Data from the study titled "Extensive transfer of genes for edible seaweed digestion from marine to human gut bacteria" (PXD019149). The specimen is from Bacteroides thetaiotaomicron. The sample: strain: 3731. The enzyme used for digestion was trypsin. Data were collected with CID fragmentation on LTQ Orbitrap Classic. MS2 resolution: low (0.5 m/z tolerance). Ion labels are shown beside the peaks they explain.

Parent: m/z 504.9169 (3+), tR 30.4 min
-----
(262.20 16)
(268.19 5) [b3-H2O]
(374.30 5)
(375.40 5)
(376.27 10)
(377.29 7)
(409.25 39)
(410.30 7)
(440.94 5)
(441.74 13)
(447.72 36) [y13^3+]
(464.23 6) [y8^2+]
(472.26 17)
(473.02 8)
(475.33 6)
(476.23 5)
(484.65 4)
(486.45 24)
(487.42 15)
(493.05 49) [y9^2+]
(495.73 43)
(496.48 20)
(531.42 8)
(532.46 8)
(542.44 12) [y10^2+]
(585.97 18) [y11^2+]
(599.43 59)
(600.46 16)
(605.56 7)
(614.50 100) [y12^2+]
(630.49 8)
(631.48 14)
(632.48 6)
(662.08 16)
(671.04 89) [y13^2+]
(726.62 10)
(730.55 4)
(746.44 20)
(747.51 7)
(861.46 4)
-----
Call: ATIGSVGNSDHGLER
Reliability: high
Intensity explained: 42%
Backbone bonds with an ion: 6 of 14
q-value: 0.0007
Organism: Bacteroides thetaiotaomicron
Precursor neutral mass: 1511.729 Da